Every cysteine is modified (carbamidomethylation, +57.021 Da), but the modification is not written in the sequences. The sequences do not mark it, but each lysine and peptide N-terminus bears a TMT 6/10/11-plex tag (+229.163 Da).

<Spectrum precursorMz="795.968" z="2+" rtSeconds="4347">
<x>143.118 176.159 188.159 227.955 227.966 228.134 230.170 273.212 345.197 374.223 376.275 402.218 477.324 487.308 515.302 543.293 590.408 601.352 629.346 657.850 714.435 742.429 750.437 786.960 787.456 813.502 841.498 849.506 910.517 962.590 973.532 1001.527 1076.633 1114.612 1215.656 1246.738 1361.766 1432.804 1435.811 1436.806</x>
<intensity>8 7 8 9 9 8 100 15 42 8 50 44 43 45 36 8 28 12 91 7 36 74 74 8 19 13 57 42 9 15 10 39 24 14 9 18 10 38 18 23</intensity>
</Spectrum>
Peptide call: DGINLVCLTK (confident)
Chemical formula: C64[13C]8H125N15[15N]2O20S
Calculated monoisotopic mass: 1589.9217 Da
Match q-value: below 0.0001
Protein's organism: Drosophila melanogaster
Identified fragments:
| m/z | ion |
|---|---|
| 376.275 | y1 |
| 477.324 | y2 |
| 590.408 | y3 |
| 750.437 | y4 |
| 849.506 | y5 |
| 962.590 | y6 |
| 1076.633 | y7 |
| 1246.738 | y9 |
| 345.197 | b1 |
| 402.218 | b2 |
| 515.302 | b3 |
| 629.346 | b4 |
| 742.429 | b5 |
| 841.498 | b6 |
| 1001.527 | b7 |
| 1114.612 | b8 |
| 1215.656 | b9 |
| 374.223 | a2 |
| 487.308 | a3 |
| 601.352 | a4 |
| 714.435 | a5 |
| 813.502 | a6 |
| 973.532 | a7 |
| 786.960 | precursor-H2O^2 |
| 787.456 | precursor-NH3^2 |
| 228.134 | int(IN) |
| 230.170 | whole tag |

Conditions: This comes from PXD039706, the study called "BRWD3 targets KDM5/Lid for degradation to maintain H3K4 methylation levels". Species: Drosophila melanogaster. Sample details: material: embryos; time: 18-24 h after egg laying; extract: anti-HA immunoprecipitation; mixed conditions: BRWD3-HA IP and Oregon-R control IP, 3 replicates each. The digest was prepared with trypsin. Fragmentation by HCD; spectra measured on Orbitrap Fusion.